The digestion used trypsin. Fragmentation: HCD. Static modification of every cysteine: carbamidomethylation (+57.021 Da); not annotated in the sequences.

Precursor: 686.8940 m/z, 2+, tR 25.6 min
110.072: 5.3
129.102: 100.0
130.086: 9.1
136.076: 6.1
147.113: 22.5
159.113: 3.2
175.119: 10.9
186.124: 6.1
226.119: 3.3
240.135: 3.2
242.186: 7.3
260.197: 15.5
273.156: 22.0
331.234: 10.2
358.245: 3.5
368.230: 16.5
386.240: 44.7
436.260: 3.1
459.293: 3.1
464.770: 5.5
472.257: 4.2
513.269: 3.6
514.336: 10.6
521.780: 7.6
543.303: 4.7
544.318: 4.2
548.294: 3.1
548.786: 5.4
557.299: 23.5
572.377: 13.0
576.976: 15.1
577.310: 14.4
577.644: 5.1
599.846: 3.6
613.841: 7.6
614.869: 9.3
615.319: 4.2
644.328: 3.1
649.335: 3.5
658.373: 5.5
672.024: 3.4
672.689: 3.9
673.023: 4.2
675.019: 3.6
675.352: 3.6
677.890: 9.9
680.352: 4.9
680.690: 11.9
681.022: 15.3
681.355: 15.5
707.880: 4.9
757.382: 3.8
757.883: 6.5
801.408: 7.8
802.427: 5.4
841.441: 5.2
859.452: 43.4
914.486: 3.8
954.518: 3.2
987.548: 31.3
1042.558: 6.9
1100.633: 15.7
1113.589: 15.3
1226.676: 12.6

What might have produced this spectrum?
{"SGKLKGDDLQAIK": "almost certain, 99%"}

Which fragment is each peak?
129.102: y_1-H2O, 386.240: b_4, 859.452: y_8, 987.548: y_9, 557.299: b_11²⁺, 147.113: y_1, 273.156: b_3, 368.230: b_4-H2O, 1100.633: y_10, 260.197: y_2, 1113.589: b_11, 572.377: y_5, 1226.676: b_12, 514.336: b_5, 331.234: y_3, 677.890: parent-H2O²⁺, 614.869: y_11²⁺, 130.086: y_1-NH3, 801.408: b_8, 613.841: b_12²⁺, 521.780: b_10²⁺, 242.186: y_2-H2O, 1042.558: b_10, 186.124: GK internal, 548.786: b_11-NH3²⁺, 802.427: y_7, 841.441: y_8-H2O, 914.486: b_9, 513.269: b_10-NH3²⁺, 358.245: a_4, 459.293: y_4, 548.294: b_11-H2O²⁺